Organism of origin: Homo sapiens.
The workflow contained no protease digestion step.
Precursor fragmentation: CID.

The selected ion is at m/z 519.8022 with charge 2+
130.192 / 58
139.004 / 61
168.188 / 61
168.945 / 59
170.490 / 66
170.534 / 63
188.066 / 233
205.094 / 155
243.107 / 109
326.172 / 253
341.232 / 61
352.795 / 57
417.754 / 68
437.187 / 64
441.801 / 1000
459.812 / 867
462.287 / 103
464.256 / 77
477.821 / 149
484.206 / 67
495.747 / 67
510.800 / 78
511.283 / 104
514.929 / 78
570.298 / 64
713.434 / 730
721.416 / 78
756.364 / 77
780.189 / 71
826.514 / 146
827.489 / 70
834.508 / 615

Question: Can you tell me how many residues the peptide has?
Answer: 9 residues.

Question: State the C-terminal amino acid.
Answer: Tryptophan, symbol W.

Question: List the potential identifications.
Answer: DPLGKPLLW [firm, 99%]

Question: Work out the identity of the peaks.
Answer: y6 at 713.434; b8 at 834.508; b3 at 326.172; y1 at 205.094; y7 at 826.514; b5 at 511.283; y8²⁺ at 462.287; parent-H2O²⁺ at 510.800; b7 at 721.416; b8²⁺ at 417.754

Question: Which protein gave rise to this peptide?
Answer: Hematopoietically-expressed homeobox protein HHEX (HHEX, Q03014), residues 118 to 126.

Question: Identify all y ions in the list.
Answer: y1, y6, y7 and y8.

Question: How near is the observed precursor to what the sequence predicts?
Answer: With a calculated m/z of 519.8028, the error comes to -1.1 ppm.

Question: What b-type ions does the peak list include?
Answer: b3, b5, b7 and b8.